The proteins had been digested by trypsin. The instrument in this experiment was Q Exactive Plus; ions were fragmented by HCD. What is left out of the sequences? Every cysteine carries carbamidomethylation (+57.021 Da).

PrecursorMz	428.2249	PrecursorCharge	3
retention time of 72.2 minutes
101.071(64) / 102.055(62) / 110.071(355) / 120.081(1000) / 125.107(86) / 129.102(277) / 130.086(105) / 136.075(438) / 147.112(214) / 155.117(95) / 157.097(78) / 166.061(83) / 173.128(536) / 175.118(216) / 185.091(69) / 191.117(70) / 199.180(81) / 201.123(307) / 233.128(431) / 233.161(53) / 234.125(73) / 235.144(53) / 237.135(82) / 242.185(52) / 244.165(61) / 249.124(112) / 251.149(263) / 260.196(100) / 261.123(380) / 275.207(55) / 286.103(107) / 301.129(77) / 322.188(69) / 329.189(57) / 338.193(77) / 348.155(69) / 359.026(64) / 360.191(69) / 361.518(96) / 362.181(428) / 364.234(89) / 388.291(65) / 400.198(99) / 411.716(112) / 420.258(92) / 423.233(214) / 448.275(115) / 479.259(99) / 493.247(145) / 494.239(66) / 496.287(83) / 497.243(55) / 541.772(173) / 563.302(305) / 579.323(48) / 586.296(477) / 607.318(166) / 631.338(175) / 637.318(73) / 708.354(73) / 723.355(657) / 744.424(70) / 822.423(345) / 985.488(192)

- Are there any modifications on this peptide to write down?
  No, there is none to report.

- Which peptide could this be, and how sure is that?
  LSPYVHYTFR, 99%

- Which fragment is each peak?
  120.081	F immonium
723.355	y5
173.128	a2
586.296	y4
136.075	Y immonium
233.128	int. PY-CO
362.181	y5++
261.123	int. PY
110.071	H immonium
822.423	y6
201.123	b2
175.118	y1
423.233	y3
985.488	y7
541.772	y8++
493.247	y7++
249.124	int. TF
411.716	y6++
400.198	int. YVH
361.518	y8+++
237.135	int. VH
157.097	int. SP-CO
301.129	int. HY
348.155	int. SPY
322.188	y2
360.191	int. PYV
185.091	int. SP